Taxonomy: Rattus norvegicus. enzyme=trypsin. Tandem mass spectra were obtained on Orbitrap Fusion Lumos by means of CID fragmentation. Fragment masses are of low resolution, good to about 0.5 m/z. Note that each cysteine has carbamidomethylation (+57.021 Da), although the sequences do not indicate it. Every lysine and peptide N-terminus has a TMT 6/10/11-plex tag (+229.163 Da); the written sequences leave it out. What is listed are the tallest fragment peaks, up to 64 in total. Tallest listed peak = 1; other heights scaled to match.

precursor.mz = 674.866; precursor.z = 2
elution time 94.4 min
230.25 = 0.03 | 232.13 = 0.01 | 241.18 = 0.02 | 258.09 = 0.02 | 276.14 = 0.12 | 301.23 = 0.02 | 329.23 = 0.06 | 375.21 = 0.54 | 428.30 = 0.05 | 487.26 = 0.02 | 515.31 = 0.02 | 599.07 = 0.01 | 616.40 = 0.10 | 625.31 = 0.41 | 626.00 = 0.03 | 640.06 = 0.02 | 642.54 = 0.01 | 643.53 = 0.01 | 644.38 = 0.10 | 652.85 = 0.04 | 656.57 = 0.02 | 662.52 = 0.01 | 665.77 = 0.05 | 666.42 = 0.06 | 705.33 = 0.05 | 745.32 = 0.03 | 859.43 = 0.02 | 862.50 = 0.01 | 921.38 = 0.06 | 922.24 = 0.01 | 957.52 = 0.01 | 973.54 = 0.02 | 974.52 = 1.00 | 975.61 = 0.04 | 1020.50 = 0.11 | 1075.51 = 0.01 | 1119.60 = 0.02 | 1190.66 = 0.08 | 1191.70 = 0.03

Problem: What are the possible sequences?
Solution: VVSETNDTRV - almost certain, 99%

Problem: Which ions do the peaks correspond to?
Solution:
301.23,a1
329.23,b1
375.21,y3
428.30,b2
487.26,a3
515.31,b3
616.40,a4
644.38,b4
665.77,precursor-H2O^2
705.33,y6
745.32,b5
859.43,b6
921.38,y8
922.24,y8 13C
974.52,b7
975.61,b7 13C
1020.50,y9
1075.51,b8

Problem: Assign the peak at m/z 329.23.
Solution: m/z 329.23: b1, the first residue (V), charge 1+.